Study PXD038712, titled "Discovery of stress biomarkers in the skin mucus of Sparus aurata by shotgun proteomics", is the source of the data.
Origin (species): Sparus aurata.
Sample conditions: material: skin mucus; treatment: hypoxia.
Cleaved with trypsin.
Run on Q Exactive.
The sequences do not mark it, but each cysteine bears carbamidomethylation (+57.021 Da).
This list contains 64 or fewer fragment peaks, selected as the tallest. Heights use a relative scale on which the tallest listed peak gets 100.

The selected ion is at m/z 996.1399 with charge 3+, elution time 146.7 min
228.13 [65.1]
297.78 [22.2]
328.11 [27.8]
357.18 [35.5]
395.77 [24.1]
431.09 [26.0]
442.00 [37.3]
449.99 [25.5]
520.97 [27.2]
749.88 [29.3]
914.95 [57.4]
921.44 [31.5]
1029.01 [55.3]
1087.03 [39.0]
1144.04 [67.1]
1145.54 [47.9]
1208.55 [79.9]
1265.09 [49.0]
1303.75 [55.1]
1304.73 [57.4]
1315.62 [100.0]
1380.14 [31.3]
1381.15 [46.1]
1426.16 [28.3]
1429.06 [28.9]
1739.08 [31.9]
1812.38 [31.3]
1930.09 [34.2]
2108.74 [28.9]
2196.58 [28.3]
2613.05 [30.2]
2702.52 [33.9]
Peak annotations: {"1315.62": "y22(2+)", "1208.55": "y20(2+)", "1144.04": "y19(2+)", "228.13": "b2", "914.95": "y15(2+)", "1029.01": "y17(2+)", "1265.09": "y21(2+)", "357.18": "b3", "921.44": "y8", "1380.14": "y23(2+)"}
Suggested sequence: NLETLEDDLDFLRDQFTTTEVNMAR (prob. 90%)
Mods: none
Theoretical neutral mass: 2985.4026 Da
Mass error: -1.6 ppm
Matched intensity: 44%
Backbone bonds with an ion: 8 of 24
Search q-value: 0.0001